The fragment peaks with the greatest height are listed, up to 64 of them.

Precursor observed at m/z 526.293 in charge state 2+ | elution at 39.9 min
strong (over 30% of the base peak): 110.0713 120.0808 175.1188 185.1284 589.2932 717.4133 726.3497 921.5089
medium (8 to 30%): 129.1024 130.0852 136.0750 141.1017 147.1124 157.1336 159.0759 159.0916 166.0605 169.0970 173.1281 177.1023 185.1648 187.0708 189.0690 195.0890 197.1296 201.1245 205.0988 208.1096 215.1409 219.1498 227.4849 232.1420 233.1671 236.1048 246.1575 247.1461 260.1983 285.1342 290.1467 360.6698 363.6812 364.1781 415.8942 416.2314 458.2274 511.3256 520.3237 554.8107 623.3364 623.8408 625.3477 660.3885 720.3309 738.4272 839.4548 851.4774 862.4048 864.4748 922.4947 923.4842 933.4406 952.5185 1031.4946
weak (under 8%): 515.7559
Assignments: 110.0713 imm. H; 589.2932 y5; 175.1188 y1; 726.3497 y6; 363.6812 y6^2; 185.1648 a2; 290.1467 y2; 952.5185 y8; 520.3237 b5
Sequences that fit:
1. VLLHGLEDR - good
Chemical formula: C46H78N14O14 | Theoretical neutral mass: 1050.5822 Da | Matched intensity: 28% | Bonds covered: 6 of 8 | Protein: Selenocysteine-specific elongation factor (EEFSEC, A0AAA9TPD5) | Position in protein: 443-451 | Observed mass: 1050.571 Da

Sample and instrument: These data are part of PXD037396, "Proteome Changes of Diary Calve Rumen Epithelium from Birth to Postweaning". The sample under study is from Bos taurus. Sample conditions: strain: Holstein; material: rumen epithelium. Protein digestion was performed with trypsin. Acquired on Q Exactive HF with HCD.